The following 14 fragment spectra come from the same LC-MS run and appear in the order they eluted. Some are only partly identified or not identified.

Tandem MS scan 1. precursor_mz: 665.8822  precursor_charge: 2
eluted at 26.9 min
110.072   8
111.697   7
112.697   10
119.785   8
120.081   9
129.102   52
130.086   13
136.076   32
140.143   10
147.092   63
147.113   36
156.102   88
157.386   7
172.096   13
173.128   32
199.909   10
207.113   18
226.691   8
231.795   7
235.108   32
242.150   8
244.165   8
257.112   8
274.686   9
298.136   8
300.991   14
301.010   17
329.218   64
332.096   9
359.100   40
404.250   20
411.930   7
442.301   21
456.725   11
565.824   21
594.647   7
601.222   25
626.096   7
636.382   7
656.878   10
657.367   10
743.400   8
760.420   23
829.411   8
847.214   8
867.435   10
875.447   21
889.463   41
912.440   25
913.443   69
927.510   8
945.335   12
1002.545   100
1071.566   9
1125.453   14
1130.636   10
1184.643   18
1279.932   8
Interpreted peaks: no ion series assigned
Proposed sequence: unassigned
Precursor neutral mass: 1329.750 Da

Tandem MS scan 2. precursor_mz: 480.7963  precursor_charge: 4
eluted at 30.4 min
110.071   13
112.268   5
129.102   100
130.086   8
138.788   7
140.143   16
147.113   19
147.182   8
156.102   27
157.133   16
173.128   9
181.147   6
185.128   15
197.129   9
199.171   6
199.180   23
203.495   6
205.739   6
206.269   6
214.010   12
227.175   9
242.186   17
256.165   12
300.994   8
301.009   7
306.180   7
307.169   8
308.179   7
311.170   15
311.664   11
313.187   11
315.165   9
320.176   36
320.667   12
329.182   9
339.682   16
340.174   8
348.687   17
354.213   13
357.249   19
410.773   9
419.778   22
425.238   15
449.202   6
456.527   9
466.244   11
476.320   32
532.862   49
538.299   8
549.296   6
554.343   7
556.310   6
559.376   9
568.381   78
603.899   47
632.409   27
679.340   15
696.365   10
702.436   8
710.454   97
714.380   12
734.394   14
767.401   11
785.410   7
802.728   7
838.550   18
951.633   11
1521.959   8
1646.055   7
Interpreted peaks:
129.102: y1-H2O
130.086: y1-NH3
147.113: y1
157.133: int. AL-CO
185.128: int. AL
199.180: int. LL-CO
227.175: int. LL
242.186: y2-H2O
256.165: int. AAL
313.187: int. GAAL
315.165: int. K(lac)N
320.176: b5-H2O²⁺
320.667: b5-NH3²⁺
329.182: b5²⁺
348.687: b6-H2O²⁺
354.213: int. KPQ
357.249: y3
419.778: y7²⁺
425.238: b3-NH3
476.320: y8²⁺
532.862: y9²⁺
538.299: b4-H2O
556.310: b4
568.381: y10²⁺
603.899: y11²⁺
632.409: y12²⁺
696.365: b6-H2O
710.454: y6
714.380: b6
767.401: b7-H2O
785.410: b7
838.550: y7
951.633: y8
Proposed sequence: QIK(lac)NTGAALLKPQKPLK (fair)
Precursor neutral mass: 1919.156 Da

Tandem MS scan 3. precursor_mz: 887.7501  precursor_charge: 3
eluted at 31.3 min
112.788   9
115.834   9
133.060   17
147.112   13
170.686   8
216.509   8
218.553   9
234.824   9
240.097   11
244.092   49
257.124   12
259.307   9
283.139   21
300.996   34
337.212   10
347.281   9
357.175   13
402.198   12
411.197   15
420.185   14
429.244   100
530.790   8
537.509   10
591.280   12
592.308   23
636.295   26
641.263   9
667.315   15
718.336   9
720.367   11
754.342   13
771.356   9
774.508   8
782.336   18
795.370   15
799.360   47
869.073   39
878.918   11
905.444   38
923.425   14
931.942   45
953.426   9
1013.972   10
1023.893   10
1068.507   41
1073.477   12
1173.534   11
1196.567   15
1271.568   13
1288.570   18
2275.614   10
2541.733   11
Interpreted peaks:
147.112: y1
283.139: int. PGQ
411.197: int. PGQQ
420.185: int. QQY
429.244: y4
592.308: y5
667.315: int. PGQQQQ
718.336: y12-NH3²⁺
720.367: y6
905.444: y8
923.425: y16-NH3²⁺
931.942: y16²⁺
1068.507: y9
1196.567: y10
Proposed sequence: YAGQ(deam)K(hib)YPGQQQQQYGQQYPGQK isolated at M+1 (speculative); YAGQK(hib)YPGQQ(deam)QQQYGQQYPGQK isolated at M+1 (speculative); YAGQK(hib)YPGQQQ(deam)QQYGQQYPGQK isolated at M+1 (speculative); YAGQK(hib)YPGQQQQQYGQQYPGQK isolated at M+2 (speculative)
Precursor neutral mass: 2660.228 Da (M+1 peak)

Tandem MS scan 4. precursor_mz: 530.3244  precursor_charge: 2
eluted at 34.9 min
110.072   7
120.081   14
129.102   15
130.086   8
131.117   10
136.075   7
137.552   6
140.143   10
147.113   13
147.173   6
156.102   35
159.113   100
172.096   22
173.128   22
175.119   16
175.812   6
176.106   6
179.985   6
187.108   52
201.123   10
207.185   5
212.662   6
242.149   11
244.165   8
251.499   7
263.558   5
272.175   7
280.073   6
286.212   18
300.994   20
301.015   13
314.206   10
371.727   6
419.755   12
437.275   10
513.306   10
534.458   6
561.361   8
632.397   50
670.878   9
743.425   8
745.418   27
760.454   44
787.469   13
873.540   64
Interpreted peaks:
129.102: y1-H2O
130.086: y1-NH3
147.113: y1
159.113: a2
187.108: b2
242.149: int. LQ
272.175: y4-H2O²⁺
286.212: int. K(lac)L-CO
314.206: int. K(lac)L
371.727: y6-H2O²⁺
437.275: y7²⁺
513.306: int. LQAK(lac)
561.361: y4
632.397: y5
743.425: y6-NH3
760.454: y6
873.540: y7
Proposed sequence: SVLQAK(lac)LTK (good)
Molecular formula: C47H86N12O15; Calculated mass: 1058.6336 Da; Precursor error: +0.6 ppm; Share of listed intensity explained: 57%; Bonds covered: 5 of 8; Precursor neutral mass: 1058.634 Da

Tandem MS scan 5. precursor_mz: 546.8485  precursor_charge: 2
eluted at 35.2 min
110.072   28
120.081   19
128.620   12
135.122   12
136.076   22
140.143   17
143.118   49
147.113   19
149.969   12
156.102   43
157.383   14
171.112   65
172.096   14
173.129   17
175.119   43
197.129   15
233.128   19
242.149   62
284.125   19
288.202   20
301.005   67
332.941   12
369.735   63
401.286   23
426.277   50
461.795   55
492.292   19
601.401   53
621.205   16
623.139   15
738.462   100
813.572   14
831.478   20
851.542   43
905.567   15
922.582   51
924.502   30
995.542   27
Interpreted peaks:
110.072: immonium H
143.118: a2
171.112: b2
175.119: y1
242.149: b3
288.202: y2
369.735: y5²⁺
401.286: y3
426.277: y6²⁺
461.795: y7²⁺
492.292: b5
601.401: y4
738.462: y5
851.542: y6
922.582: y7
Proposed sequence: GLALHK(lac)IIR (good)
Molecular formula: C50H89N15O12; Calculated mass: 1091.6815 Da; Precursor error: +0.9 ppm; Share of listed intensity explained: 61%; Bonds covered: 7 of 8; Precursor neutral mass: 1091.682 Da

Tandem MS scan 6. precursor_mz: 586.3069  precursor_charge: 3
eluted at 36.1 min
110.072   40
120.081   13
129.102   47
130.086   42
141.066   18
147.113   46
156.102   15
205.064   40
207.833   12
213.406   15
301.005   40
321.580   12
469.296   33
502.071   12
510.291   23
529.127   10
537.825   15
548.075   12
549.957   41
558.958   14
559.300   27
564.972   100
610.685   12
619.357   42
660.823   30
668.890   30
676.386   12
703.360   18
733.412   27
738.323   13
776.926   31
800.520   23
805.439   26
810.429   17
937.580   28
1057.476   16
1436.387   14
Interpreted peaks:
110.072: immonium H
129.102: y1-H2O
130.086: y1-NH3
141.066: b2-CH4SO
147.113: y1
205.064: b2
469.296: y7²⁺
537.825: y8²⁺
564.972: precursor-CH4SO³⁺
619.357: y9²⁺
668.890: y10²⁺
733.412: y11²⁺
776.926: y12²⁺
800.520: y6
805.439: y13²⁺
937.580: y7
Proposed sequence: M(ox)GSEVYHHLK(lac)NIIK (fair)
Precursor neutral mass: 1755.899 Da

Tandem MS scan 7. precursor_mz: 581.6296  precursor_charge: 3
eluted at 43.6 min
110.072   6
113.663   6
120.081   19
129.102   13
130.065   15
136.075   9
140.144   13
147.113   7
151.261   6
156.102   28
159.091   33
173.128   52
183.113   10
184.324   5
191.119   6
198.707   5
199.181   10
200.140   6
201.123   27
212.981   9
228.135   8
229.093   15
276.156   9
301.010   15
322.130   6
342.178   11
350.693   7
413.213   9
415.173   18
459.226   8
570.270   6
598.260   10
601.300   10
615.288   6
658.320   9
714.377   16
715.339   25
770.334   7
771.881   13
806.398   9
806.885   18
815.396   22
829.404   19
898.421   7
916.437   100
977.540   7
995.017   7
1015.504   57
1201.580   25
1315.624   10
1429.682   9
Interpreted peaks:
110.072: immonium H
129.102: y1-H2O
130.065: y2-NH3²⁺
147.113: y1
159.091: immonium W
173.128: a2
183.113: b2-H2O
200.140: int. IN-CO
201.123: b2
228.135: int. IN
229.093: int. NN
276.156: y2
342.178: int. INN
413.213: y3
415.173: int. NNW
601.300: y9²⁺
658.320: y10²⁺
714.377: y5
715.339: y11²⁺
771.881: y12²⁺
806.398: y13-H2O²⁺
806.885: y13-NH3²⁺
815.396: y13²⁺
829.404: y6
898.421: y7-H2O
916.437: y7
1015.504: y8
1201.580: y9
1315.624: y10
1429.682: y11
Proposed sequence: ISINNWVSDK(lac)THEK (good)
Molecular formula: C76H119N21O26; Calculated mass: 1741.8635 Da; Precursor error: +2.0 ppm; Share of listed intensity explained: 75%; Bonds covered: 12 of 13; Protein: Antichymotrypsin-2 isoform X1 (LOC113206353, A0A6J1SAF8); Residues: 179-192; Precursor neutral mass: 1741.867 Da

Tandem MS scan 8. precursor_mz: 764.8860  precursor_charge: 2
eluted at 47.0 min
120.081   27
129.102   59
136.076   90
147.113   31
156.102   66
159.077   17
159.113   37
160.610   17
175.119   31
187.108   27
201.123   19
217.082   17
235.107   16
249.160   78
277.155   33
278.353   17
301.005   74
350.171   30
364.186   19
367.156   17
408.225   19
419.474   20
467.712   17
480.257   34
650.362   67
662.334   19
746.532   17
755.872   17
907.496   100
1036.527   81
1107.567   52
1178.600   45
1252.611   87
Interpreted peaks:
120.081: immonium F
136.076: immonium Y
159.077: int. SA
175.119: y1
217.082: int. SE
235.107: int. FS
249.160: a2
277.155: b2
364.186: b3
480.257: y4
650.362: y6
755.872: precursor-H2O²⁺
907.496: y8
1252.611: y11
Proposed sequence: LYSEEGK(lac)GLFSAR (good)
Molecular formula: C68H105N17O23; Calculated mass: 1527.7569 Da; Precursor error: +0.3 ppm; Share of listed intensity explained: 49%; Bonds covered: 6 of 12; Precursor neutral mass: 1527.757 Da

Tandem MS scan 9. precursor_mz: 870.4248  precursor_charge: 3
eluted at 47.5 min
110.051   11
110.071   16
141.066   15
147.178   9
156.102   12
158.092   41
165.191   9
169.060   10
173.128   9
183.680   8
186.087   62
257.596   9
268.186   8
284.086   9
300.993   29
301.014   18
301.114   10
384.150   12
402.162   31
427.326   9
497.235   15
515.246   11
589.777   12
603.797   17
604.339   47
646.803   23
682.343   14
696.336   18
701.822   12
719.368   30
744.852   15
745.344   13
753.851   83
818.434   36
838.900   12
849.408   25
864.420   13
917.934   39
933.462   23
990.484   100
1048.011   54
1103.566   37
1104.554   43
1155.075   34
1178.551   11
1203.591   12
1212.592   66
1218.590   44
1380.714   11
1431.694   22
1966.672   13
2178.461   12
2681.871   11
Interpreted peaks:
110.071: immonium H
158.092: a2
169.060: b2-NH3
186.087: b2
284.086: b3-NH3
301.114: b3
384.150: b4-H2O
402.162: b4
497.235: b5-H2O
515.246: b5
589.777: b10²⁺
604.339: y5
646.803: b12²⁺
696.336: b13²⁺
719.368: y6
744.852: b14-H2O²⁺
745.344: b14-NH3²⁺
753.851: b14²⁺
818.434: y7
838.900: b16²⁺
849.408: y16²⁺
864.420: precursor-H2O³⁺
917.934: y17²⁺
933.462: y8
990.484: y9
1048.011: y19²⁺
1103.566: y10
1104.554: y20²⁺
1155.075: y21²⁺
1178.551: b10
1203.591: y22-H2O²⁺
1212.592: y22²⁺
1218.590: y11
1431.694: y14
Proposed sequence: NADTILFHHEGGVDIGDVDAK(lac)ASR (good)
Molecular formula: C111H173N33O40; Calculated mass: 2608.2518 Da; Precursor error: +0.3 ppm; Share of listed intensity explained: 81%; Bonds covered: 15 of 23; Precursor neutral mass: 2608.253 Da

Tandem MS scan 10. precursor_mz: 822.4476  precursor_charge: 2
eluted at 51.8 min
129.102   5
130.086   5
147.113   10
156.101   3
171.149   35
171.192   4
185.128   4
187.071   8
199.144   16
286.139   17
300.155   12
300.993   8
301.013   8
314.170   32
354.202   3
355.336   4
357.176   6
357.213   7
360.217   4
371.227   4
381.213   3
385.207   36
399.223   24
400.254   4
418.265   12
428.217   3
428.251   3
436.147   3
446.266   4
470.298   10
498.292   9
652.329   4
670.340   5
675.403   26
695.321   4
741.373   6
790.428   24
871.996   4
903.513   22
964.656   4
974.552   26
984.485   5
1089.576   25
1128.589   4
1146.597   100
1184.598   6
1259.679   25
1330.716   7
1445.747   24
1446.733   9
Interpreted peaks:
129.102: y1-H2O
130.086: y1-NH3
147.113: y1
171.149: a2
185.128: int. AL
187.071: int. DA
199.144: b2
286.139: int. VDA
300.155: int. DAL
314.170: b3
357.176: int. DALG
357.213: a4
385.207: b4
399.223: int. VDAL
400.254: y4-H2O
418.265: y4
470.298: a5
498.292: b5
652.329: b7-H2O
670.340: b7
675.403: y6
741.373: b8
790.428: y7
903.513: y8
974.552: y9
1089.576: y10
1128.589: y11-H2O
1146.597: y11
1259.679: y12
1330.716: y13
1445.747: y14
Proposed sequence: VVDALGDAIDGK(lac)GTIK (good)
Molecular formula: C71H122N18O26; Calculated mass: 1642.8778 Da; Precursor error: +1.8 ppm; Share of listed intensity explained: 86%; Bonds covered: 11 of 15; Protein: ATP synthase subunit alpha (LOC113206634, A0A482JNV8); Residues: 148-163; Precursor neutral mass: 1642.881 Da

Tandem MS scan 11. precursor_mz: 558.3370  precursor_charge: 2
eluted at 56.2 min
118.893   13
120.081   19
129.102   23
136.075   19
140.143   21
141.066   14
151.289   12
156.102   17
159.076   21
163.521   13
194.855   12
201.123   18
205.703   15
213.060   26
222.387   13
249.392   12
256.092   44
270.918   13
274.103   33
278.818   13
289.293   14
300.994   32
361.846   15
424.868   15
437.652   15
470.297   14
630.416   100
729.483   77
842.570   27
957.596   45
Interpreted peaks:
129.102: y1-H2O
141.066: b2-H2O
159.076: b2
256.092: b3-H2O
274.103: b3
470.297: y8-H2O²⁺
630.416: y5
729.483: y6
842.570: y7
957.596: y8
Proposed sequence: GTDLVGK(lac)LLK (speculative)
Precursor neutral mass: 1114.659 Da

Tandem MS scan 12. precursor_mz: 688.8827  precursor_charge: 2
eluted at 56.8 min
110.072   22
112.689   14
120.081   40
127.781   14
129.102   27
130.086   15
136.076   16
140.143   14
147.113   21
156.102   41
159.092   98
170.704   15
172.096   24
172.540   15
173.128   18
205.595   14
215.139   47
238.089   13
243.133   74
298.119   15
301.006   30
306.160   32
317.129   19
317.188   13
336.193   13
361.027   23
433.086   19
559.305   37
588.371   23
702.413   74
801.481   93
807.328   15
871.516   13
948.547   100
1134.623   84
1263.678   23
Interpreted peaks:
120.081: immonium F
129.102: y1-H2O
130.086: y1-NH3
147.113: y1
159.092: immonium W
215.139: a2
243.133: b2
559.305: y9-NH3²⁺
588.371: y5
702.413: y6
801.481: y7
948.547: y8
1134.623: y9
1263.678: y10
Proposed sequence: IEWFVNGK(lac)ALK (good)
Molecular formula: C66H101N15O17; Calculated mass: 1375.7500 Da; Precursor error: +0.6 ppm; Share of listed intensity explained: 65%; Bonds covered: 7 of 10; Precursor neutral mass: 1375.751 Da

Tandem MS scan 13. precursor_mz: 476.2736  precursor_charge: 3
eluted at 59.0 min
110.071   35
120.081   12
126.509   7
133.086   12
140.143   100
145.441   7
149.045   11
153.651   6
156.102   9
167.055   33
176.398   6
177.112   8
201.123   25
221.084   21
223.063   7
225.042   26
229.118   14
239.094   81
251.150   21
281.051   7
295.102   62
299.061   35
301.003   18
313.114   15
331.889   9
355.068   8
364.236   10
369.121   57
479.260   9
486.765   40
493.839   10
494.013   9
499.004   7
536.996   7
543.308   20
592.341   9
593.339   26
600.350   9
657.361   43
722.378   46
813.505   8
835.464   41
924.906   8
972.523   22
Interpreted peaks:
110.071: immonium H
120.081: immonium F
201.123: a2
229.118: b2
364.236: int. ILH
479.260: int. DILH
486.765: y7²⁺
543.308: y8²⁺
592.341: b5
593.339: y4
657.361: y10²⁺
722.378: y5
835.464: y6
972.523: y7
Proposed sequence: IDILHLEFAK(lac)R (good)
Molecular formula: C66H107N17O18; Calculated mass: 1425.7980 Da; Precursor error: +0.7 ppm; Share of listed intensity explained: 36%; Bonds covered: 7 of 10; Precursor neutral mass: 1425.799 Da

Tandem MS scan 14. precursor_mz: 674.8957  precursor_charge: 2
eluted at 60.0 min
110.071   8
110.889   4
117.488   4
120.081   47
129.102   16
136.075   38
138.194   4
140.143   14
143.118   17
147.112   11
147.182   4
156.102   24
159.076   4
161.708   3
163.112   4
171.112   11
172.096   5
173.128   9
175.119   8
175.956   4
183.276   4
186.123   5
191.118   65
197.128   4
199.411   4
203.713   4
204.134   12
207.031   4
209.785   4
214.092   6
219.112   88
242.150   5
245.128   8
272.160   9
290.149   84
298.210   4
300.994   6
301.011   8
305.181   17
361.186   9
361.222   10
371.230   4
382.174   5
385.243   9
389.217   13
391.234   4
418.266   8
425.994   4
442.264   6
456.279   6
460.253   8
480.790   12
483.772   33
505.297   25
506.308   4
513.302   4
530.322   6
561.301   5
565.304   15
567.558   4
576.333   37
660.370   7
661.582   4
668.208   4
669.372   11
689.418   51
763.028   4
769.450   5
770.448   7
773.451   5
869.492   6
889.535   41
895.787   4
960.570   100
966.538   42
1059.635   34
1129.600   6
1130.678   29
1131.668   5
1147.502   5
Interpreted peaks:
120.081: immonium F
129.102: y1-H2O
143.118: int. AV-CO
147.112: y1
159.076: int. AS
171.112: int. AV
186.123: y2-H2O
191.118: a2
204.134: y2
219.112: b2
242.150: int. AVA
272.160: int. AK(lac)
290.149: b3
305.181: y3
361.222: a4
371.230: int. VAK(lac)
385.243: int. AK(lac)L
389.217: b4
418.266: y4
442.264: int. AVAK(lac)
456.279: int. AK(lac)LA
460.253: b5
480.790: y9²⁺
505.297: y5
530.322: y10²⁺
576.333: y6
660.370: b6
689.418: y7
773.451: b7
889.535: y8
960.570: y9
1059.635: y10
1130.678: y11
Proposed sequence: AFAVAK(lac)LASLTGK (good)
Molecular formula: C62H105N15O18; Calculated mass: 1347.7762 Da; Precursor error: +0.5 ppm; Share of listed intensity explained: 68%; Bonds covered: 11 of 12; Precursor neutral mass: 1347.777 Da

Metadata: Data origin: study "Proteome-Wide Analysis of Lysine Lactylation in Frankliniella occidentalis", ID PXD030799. Material from Frankliniella sp. BIOUG14947-G11 was analysed. Sample conditions: material: whole insect; extract: anti-lactyllysine immunoaffinity enrichment. Digested with trypsin. The instrument in this experiment was Q Exactive HF; ions were fragmented by HCD.